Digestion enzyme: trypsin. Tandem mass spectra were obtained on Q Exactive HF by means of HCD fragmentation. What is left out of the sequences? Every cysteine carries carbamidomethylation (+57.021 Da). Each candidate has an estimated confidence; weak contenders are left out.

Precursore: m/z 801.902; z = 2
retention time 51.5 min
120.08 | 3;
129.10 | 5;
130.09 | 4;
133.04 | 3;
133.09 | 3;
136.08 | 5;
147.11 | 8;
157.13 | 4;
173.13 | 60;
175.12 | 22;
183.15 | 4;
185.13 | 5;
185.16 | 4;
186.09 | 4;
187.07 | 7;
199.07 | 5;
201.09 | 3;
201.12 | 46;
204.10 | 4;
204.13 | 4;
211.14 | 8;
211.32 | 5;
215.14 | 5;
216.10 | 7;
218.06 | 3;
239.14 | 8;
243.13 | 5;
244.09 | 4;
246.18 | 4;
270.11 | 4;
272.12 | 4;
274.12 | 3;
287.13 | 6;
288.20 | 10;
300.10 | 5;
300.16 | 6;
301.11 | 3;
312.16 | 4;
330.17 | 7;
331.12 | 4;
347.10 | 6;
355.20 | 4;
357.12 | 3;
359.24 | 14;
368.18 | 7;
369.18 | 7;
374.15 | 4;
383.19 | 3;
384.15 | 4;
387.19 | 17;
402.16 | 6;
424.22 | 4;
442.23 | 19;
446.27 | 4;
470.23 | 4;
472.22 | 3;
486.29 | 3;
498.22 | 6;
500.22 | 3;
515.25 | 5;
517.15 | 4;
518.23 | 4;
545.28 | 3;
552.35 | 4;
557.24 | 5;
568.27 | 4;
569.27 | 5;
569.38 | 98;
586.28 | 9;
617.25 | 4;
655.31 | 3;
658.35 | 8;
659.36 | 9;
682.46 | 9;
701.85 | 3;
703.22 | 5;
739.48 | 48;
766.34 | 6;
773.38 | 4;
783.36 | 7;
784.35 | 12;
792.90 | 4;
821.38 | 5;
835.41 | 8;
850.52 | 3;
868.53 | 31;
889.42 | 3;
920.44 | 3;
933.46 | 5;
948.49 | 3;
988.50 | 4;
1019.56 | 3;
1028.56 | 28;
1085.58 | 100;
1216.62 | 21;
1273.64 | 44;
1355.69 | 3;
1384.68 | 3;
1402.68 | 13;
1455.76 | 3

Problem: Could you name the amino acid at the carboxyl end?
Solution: Arginine, R.

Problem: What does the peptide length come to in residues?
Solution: A total of 15 residues.

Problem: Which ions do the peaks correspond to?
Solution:
133.04	imm C(cam)
157.13	int(LA-CO)
173.13	a2+
175.12	y1+
183.15	int(LP-CO)
185.13	int(LA)
187.07	int(EG)
201.12	b2+
211.14	int(LP)
215.14	int(LE-CO)
218.06	int(GC)
243.13	int(LE)
288.20	y2+
300.16	int(LEG)
312.16	b3-H2O+
330.17	b3+
347.10	int(GCE)
359.24	y3+
369.18	b4-H2O+
387.19	b4+
500.22	b5-H2O+
518.23	b5+
552.35	y5-NH3+
557.24	b6-H2O+
569.38	y5+
682.46	y6+
701.85	y13++
739.48	y7+
792.90	precursor-H2O++
850.52	y8-H2O+
868.53	y8+
1028.56	y9+
1085.58	y10+
1216.62	y11+
1273.64	y12+
1384.68	y13-H2O+
1402.68	y13+

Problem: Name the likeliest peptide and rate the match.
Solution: SLEGMGCEGLPLAIR, near certain, 99%

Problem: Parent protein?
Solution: DNA mismatch repair protein MutS (mutS, P73769), residues 254 to 268.

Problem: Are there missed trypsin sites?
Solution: No site was missed.